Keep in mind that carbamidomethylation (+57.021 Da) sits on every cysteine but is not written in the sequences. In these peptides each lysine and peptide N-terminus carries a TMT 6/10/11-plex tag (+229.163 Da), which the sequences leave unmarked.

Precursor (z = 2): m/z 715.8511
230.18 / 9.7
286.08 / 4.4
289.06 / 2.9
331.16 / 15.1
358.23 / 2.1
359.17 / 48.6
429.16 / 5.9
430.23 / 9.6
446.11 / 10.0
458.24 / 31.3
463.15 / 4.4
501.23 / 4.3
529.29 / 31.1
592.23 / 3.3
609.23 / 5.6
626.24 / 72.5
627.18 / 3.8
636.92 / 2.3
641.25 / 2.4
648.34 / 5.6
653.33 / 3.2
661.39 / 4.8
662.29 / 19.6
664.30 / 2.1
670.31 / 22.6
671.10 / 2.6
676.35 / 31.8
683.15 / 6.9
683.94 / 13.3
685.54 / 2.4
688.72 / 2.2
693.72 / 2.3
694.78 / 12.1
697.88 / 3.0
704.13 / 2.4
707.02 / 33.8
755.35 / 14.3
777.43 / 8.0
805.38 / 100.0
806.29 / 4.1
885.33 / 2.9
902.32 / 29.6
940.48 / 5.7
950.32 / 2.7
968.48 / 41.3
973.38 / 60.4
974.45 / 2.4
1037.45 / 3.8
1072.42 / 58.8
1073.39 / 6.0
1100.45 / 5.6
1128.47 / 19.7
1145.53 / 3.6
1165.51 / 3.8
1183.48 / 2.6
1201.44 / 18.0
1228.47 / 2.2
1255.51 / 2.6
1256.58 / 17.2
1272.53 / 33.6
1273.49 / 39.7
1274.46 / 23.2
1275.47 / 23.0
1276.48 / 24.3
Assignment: EVAFEYCQR
Match confidence: confident
Elemental formula: C60[13C]4H96N15[15N]O19S
Mass error: +0.9 ppm
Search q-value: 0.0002
From protein: AP-5 complex subunit zeta-1 (AP5Z1, O43299)
Residues: 295-303
Organism: Homo sapiens
Ions assigned: [(286.08, "y(2)-NH3"), (331.16, "a(1)"), (359.17, "b(1)"), (430.23, "a(2)"), (446.11, "y(3)-NH3"), (458.24, "b(2)"), (463.15, "y(3)"), (501.23, "a(3)"), (529.29, "b(3)"), (609.23, "y(4)-NH3"), (626.24, "y(4)"), (627.18, "y(4) isotope"), (648.34, "a(4)"), (676.35, "b(4)"), (707.02, "precursor-H2O 2+"), (755.35, "y(5)"), (777.43, "a(5)"), (805.38, "b(5)"), (806.29, "b(5) isotope"), (885.33, "y(6)-NH3"), (902.32, "y(6)"), (940.48, "a(6)"), (968.48, "b(6)"), (973.38, "y(7)"), (974.45, "y(7) isotope"), (1072.42, "y(8)"), (1073.39, "y(8) isotope"), (1100.45, "a(7)"), (1128.47, "b(7)"), (1256.58, "b(8)")]

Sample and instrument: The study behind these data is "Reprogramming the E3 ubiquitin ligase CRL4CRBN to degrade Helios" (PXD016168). Organism of origin: Homo sapiens. Conditions of this sample: run type: fraction series; strain: Jurkat; material: cells; health: T-cell acute lymphoblastic leukemia cell line; time: 4 hours; tmt channels: vehicle (DMSO) x3, ALV1 1 µM, ALV2 1 µM; fraction: 5. The proteins were cleaved with trypsin. Instrument: Orbitrap Fusion Lumos (fragmentation by CID). Fragment masses are of low resolution, good to about 0.5 m/z.